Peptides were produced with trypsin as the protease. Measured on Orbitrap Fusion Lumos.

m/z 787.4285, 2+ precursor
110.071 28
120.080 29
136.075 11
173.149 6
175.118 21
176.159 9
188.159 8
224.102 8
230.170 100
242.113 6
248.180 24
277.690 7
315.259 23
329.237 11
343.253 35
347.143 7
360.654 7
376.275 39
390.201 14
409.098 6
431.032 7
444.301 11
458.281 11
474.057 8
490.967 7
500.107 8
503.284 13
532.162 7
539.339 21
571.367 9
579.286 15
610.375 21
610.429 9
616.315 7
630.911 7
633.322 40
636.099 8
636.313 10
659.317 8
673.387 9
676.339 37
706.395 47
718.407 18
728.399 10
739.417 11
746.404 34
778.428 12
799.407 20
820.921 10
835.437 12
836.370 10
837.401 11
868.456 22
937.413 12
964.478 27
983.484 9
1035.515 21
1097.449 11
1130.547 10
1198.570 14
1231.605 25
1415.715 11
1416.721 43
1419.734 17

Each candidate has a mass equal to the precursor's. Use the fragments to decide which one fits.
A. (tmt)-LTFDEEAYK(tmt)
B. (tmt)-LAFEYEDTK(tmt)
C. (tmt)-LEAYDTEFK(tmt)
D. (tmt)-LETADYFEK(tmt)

Option A.

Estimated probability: 0.99
Labelled peaks: 376.28 -> y1 | 539.34 -> y2 | 610.38 -> y3 | 739.42 -> y4 | 868.46 -> y5 | 983.48 -> y6 | 1130.55 -> y7 | 1231.61 -> y8 | 343.25 -> b1 | 444.30 -> b2 | 706.40 -> b4 | 835.44 -> b5 | 964.48 -> b6 | 1035.52 -> b7 | 1198.57 -> b8 | 315.26 -> a1 | 778.43 -> prec-H2O++ | 120.08 -> immonium F | 136.08 -> immonium Y | 230.17 -> intact tag